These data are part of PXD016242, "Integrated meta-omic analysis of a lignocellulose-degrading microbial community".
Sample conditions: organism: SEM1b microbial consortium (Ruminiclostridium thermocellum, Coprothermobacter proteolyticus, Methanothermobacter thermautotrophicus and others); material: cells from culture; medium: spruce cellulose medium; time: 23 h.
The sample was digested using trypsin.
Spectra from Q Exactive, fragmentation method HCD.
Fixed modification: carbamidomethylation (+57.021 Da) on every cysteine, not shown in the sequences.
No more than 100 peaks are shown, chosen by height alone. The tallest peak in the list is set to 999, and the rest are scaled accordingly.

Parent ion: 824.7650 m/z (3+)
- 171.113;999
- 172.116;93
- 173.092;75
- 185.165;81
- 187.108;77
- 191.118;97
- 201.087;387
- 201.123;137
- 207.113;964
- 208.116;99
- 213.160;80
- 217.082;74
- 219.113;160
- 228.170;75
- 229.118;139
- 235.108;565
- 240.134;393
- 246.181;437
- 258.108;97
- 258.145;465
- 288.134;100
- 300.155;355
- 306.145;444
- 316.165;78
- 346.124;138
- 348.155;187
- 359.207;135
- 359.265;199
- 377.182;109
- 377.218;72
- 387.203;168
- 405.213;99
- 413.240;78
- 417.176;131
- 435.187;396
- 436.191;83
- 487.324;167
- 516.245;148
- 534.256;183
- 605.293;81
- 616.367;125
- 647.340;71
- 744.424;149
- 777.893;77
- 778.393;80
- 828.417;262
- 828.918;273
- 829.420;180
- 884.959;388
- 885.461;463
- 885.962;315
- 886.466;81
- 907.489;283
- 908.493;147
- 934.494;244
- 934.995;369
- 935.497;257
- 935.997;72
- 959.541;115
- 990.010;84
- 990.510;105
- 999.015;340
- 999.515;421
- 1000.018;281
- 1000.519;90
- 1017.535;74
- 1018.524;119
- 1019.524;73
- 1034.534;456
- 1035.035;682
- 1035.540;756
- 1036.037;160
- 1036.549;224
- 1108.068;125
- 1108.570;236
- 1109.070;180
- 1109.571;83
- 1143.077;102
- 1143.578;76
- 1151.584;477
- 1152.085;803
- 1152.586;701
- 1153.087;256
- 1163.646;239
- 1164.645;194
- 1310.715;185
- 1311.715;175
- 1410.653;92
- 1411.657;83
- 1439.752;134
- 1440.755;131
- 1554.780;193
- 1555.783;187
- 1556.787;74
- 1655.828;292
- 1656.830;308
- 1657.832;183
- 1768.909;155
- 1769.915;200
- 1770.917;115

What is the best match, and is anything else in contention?
AVSFAEVLTDEFKQYQQ(+0.98)QIVK
Confidence: good

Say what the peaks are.
246.181 = y2 +VK; 359.265 = y3 +I; 487.324 = y4 +Q; 616.367 = y5 +Q(+0.98); 744.424 = y6 +Q; 907.489 = y7 +Y; 1163.646 = y9 +KQ; 1310.715 = y10 +F; 1439.752 = y11 +E; 1554.780 = y12 +D; 777.893 = y12++; 1655.828 = y13 +T; 828.417 = y13++; 1768.909 = y14 +L; 884.959 = y14++; 934.494 = y15++ +V; 999.015 = y16++ +E; 1034.534 = y17++ +A; 1108.068 = y18++ +F; 1151.584 = y19++ +S; 171.113 = b2 +AV; 258.145 = b3 +S; 405.213 = b4 +F; 605.293 = b6 +AE; 228.170 = y2-H2O; 1018.524 = y8-NH3; 647.340 = y10-NH3++; 990.010 = y16-H2O++; 1143.077 = y19-NH3++; 240.134 = b3-H2O; 387.203 = b4-H2O; 377.218 = a4; 173.092 = internal-AE-CO; 185.165 = internal-VL-CO; 187.108 = internal-VS; 191.118 = internal-FA-CO; 201.087 = internal-AE; 201.123 = internal-EV-CO; 207.113 = internal-SF-CO; 213.160 = internal-VL; 217.082 = internal-TD; 219.113 = internal-FA; 229.118 = internal-EV; 235.108 = internal-SF; 258.108 = internal-QQ(+0.98); 288.134 = internal-SFA-H2O; 300.155 = internal-AEV; 306.145 = internal-SFA; 346.124 = internal-TDE; 348.155 = internal-FAE; 413.240 = internal-AEVL; 435.187 = internal-SFAE; 172.116 = b2 iso1; 208.116 = internal-SF-CO iso1; 436.191 = internal-SFAE iso1; 778.393 = y12++ iso1; 828.918 = y13++ iso1; 829.420 = y13++ iso2; 885.461 = y14++ iso1; 885.962 = y14++ iso2; 886.466 = y14++ iso3; 908.493 = y7 iso1; 934.995 = y15++ iso1; 935.497 = y15++ iso2; 935.997 = y15++ iso3; 990.510 = y16-H2O++ iso1; 999.515 = y16++ iso1; 1000.018 = y16++ iso2; 1000.519 = y16++ iso3; 1019.524 = y8-NH3 iso1; 1035.035 = y17++ iso1; 1035.540 = y17++ iso2; 1036.037 = y17++ iso3; 1108.570 = y18++ iso1; 1109.070 = y18++ iso2; 1109.571 = y18++ iso3; 1143.578 = y19-NH3++ iso1; 1152.085 = y19++ iso1; 1152.586 = y19++ iso2; 1153.087 = y19++ iso3; 1164.645 = y9 iso1; 1311.715 = y10 iso1; 1440.755 = y11 iso1; 1555.783 = y12 iso1; 1556.787 = y12 iso2; 1656.830 = y13 iso1; 1657.832 = y13 iso2; 1769.915 = y14 iso1; 1770.917 = y14 iso2

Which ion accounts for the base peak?
The identity of the m/z 171.113 peak is b2: the first 2 residues (AV), charge 1+.

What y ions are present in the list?
y2, y3, y4, y5, y6, y7, y9, y10, y11, y12, y13, y14, y15, y16, y17, y18 and y19.